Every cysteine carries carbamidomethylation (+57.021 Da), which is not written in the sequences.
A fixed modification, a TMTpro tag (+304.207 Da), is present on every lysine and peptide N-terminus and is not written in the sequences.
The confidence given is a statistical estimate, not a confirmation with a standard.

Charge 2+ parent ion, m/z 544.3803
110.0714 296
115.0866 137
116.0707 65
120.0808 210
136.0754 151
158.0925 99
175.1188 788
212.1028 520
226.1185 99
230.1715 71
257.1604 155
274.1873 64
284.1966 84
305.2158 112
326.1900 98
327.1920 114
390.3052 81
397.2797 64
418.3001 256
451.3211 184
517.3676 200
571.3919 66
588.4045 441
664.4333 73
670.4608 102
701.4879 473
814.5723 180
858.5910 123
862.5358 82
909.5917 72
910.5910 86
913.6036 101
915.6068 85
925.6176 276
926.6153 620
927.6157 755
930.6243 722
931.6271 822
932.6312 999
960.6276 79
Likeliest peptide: LVALLVR
Match confidence: near certain, 99%
Modified residues: only the fixed ones
Calculated monoisotopic mass: 1086.7450 Da
Precursor mass error: +1.0 ppm
Bonds covered: 6 of 6
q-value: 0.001
Assignments:
* 175.1188 = y1+ +R
* 274.1873 = y2+ +V
* 571.3919 = y5+ +ALL
* 670.4608 = y6+ +V
* 418.3001 = b1+ +L
* 517.3676 = b2+ +V
* 588.4045 = b3+ +A
* 701.4879 = b4+ +L
* 814.5723 = b5+ +L
* 158.0925 = y1-NH3+
* 257.1604 = y2-NH3+
* 390.3052 = a1+
* 284.1966 = int VAL
* 397.2797 = int VALL
* 305.2158 = cleaved tag

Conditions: The analysed material came from Homo sapiens. The peptides result from digestion with trypsin. The peptide ions were fragmented by HCD.